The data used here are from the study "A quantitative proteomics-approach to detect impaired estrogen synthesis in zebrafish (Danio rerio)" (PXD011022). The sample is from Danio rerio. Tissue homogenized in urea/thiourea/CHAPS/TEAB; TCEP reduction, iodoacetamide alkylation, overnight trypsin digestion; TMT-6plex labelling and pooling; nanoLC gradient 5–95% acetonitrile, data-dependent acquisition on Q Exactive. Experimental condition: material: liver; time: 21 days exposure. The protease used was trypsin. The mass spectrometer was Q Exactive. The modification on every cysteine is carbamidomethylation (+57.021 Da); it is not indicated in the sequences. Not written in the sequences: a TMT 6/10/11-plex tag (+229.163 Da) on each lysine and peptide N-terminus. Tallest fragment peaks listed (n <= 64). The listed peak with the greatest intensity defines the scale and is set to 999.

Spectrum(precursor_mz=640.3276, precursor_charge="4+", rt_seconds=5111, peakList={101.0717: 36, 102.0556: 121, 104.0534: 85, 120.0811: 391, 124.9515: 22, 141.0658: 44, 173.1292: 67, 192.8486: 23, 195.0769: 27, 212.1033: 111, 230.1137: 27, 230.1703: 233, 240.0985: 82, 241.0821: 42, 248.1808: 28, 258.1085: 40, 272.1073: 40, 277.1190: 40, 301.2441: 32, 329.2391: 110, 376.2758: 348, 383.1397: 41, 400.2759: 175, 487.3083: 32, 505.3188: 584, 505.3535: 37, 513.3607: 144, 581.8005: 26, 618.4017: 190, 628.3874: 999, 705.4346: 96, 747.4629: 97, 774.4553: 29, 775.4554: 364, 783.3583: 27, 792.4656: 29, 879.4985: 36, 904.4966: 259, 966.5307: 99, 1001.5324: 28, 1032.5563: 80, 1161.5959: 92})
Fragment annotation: 376.2758 -> y1; 505.3188 -> y2; 618.4017 -> y3; 705.4346 -> y4; 792.4656 -> y5; 879.4985 -> y6; 966.5307 -> y7; 329.2391 -> b1; 400.2759 -> b2; 513.3607 -> b3; 628.3874 -> b4; 775.4554 -> b5; 904.4966 -> b6; 1032.5563 -> b7; 1161.5959 -> b8; 487.3083 -> y2-H2O; 774.4553 -> y5-H2O; 301.2441 -> a1; 747.4629 -> a5; 212.1033 -> int(GTA-H2O); 230.1137 -> int(GTA); 240.0985 -> int(EQ-H2O); 258.1085 -> int(EQ); 277.1190 -> int(FE); 101.0717 -> Imm-Q; 102.0556 -> Imm-E; 104.0534 -> Imm-M; 120.0811 -> Imm-F; 230.1703 -> tag ion
Call: VALDFEQEMGTAASSSSLEK (prob. 99%)
Modified residues: only the fixed ones | Peptide ends: one end was not made by the enzyme | Stretches of unproven order: M9-A13